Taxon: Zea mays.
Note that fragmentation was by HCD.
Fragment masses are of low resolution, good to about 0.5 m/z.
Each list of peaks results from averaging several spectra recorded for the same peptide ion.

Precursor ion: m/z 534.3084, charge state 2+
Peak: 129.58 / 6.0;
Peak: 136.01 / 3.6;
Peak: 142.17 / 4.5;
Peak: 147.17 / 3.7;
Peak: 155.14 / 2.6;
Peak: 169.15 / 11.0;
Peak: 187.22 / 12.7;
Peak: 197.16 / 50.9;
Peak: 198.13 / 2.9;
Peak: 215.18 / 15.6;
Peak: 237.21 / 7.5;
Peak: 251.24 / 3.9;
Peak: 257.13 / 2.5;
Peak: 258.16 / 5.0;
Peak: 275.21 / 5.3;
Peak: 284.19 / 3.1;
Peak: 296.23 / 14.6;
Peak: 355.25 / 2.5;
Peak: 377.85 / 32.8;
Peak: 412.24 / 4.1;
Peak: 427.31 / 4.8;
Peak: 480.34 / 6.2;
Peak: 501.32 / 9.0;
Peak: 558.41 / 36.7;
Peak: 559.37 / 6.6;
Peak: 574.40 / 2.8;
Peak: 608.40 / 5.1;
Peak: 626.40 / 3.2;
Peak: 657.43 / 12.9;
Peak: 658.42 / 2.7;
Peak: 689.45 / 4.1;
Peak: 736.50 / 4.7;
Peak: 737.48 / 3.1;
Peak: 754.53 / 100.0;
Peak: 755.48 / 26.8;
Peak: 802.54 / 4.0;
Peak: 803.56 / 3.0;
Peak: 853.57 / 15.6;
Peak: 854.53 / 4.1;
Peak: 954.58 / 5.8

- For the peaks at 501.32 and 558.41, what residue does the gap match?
  The distance between the peaks is 57.09, which fits the residue mass of glycine (G), 57.02.

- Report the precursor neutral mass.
  Computed: 1066.602 Da. Method: (m/z − 1.00728) × 2.

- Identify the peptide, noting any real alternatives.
  ITVPVGPEQK (99%)

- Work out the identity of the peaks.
  147.17,y1
187.22,a2
197.16,b2-H2O
215.18,b2
257.13,y2-H2O
258.16,y2-NH3
275.21,y2
296.23,b3-H2O
377.85,y7 2+
427.31,y8 2+
501.32,y4
558.41,y5
559.37,y5 13C
657.43,y6
658.42,y6 13C
736.50,y7-H2O
754.53,y7
755.48,y7 13C
853.57,y8
854.53,y8 13C
954.58,y9

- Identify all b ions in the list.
  b2.